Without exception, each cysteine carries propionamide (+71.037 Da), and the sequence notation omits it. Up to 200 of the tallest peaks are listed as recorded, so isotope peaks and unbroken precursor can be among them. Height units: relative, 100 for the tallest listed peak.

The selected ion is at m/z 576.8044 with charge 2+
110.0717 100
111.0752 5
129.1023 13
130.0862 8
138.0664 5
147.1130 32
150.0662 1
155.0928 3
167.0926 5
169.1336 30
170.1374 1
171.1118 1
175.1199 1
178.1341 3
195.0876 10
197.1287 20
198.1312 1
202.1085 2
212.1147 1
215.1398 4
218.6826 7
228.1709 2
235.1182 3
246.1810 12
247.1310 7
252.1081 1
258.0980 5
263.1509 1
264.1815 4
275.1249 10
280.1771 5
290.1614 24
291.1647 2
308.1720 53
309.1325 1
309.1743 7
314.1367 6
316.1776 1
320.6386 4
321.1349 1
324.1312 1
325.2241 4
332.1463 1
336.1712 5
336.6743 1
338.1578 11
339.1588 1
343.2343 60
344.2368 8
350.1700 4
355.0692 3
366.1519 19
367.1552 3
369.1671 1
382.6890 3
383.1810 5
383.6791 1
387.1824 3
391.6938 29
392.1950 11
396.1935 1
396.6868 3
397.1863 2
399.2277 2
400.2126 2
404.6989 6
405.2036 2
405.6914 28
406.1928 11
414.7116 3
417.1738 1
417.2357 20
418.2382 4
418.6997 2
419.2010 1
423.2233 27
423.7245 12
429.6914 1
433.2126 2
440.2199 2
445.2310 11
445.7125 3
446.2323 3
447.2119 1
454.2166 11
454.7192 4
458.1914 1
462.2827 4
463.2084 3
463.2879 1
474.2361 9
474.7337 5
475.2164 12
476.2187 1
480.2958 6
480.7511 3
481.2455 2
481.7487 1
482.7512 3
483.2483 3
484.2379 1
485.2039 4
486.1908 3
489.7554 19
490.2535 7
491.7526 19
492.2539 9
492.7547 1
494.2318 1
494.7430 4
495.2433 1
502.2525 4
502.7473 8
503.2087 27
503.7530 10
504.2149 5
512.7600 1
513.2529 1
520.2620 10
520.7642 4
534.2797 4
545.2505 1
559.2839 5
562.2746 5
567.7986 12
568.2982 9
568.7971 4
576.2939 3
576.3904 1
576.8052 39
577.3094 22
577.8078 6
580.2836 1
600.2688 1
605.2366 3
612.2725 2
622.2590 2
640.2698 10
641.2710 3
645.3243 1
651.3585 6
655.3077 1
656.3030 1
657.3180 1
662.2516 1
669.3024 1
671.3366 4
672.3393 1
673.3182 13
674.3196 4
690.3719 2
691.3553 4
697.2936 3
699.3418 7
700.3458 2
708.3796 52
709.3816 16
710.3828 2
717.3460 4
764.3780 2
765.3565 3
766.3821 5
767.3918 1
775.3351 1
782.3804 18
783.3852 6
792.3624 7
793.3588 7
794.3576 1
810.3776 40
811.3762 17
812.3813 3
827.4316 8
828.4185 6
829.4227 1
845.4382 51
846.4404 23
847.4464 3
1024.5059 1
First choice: LGHHGGNHPVK
Conf.: 99%
PTMs: none
Molecular formula: C50H77N19O13
Calculated mass: 1151.5948 Da
Mass error: -0.5 ppm
Intensity explained: 74%
Cleavages seen: 9 of 10
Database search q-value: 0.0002
Measured neutral mass: 1151.594 Da
Peak identities:
110.0717: H immonium
111.0752: H immonium isotope
129.1023: y1-H2O+
130.0862: y1-NH3+
147.1130: y1+
167.0926: internal GH-CO
169.1336: internal PV-CO
170.1374: internal PV-CO isotope
171.1118: b2+
195.0876: internal GH
197.1287: internal PV
198.1312: internal PV isotope
228.1709: y2-H2O+
235.1182: internal HP
246.1810: y2+
247.1310: internal HH-CO
252.1081: internal NH
275.1249: internal HH
280.1771: a3+
290.1614: b3-H2O+
291.1647: b3-H2O+ isotope
308.1720: b3+
309.1325: internal GNH
309.1743: b3+ isotope
325.2241: y3-H2O+
332.1463: internal GHH
343.2343: y3+
344.2368: y3+ isotope
366.1519: internal HGGN
367.1552: internal HGGN isotope
396.6868: b8-H2O++
397.1863: b8-H2O++ isotope
405.6914: b8++
406.1928: b8++ isotope
414.7116: y8-NH3++
417.2357: a4+
418.2382: a4+ isotope
423.2233: y8++
423.7245: y8++ isotope
445.2310: b4+
446.2323: b4+ isotope
454.2166: b9++
454.7192: b9++ isotope
462.2827: y4-H2O+
463.2879: y4-H2O+ isotope
480.2958: y4+
484.2379: b5-H2O+
491.7526: y9++
492.2539: y9++ isotope
492.7547: y9++ 2nd isotope
494.7430: b10-H2O++
495.2433: b10-H2O++ isotope
502.2525: b5+
503.7530: b10++
520.2620: y10++
520.7642: y10++ isotope
567.7986: precursor-H2O++
568.2982: precursor-H2O++ isotope
568.7971: precursor-H2O++ 2nd isotope
576.8052: precursor++
577.3094: precursor++ isotope
577.8078: precursor++ 2nd isotope
645.3243: a7+
651.3585: y6+
655.3077: b7-H2O+
673.3182: b7+
674.3196: b7+ isotope
691.3553: y7-NH3+
708.3796: y7+
709.3816: y7+ isotope
710.3828: y7+ 2nd isotope
782.3804: a8+
783.3852: a8+ isotope
792.3624: b8-H2O+
793.3588: b8-H2O+ isotope
794.3576: b8-H2O+ 2nd isotope
810.3776: b8+
811.3762: b8+ isotope
812.3813: b8+ 2nd isotope
828.4185: y8-NH3+
829.4227: y8-NH3+ isotope
845.4382: y8+
846.4404: y8+ isotope
847.4464: y8+ 2nd isotope

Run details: Digestion of the proteins employed trypsin. The mass spectrometer was Q Exactive.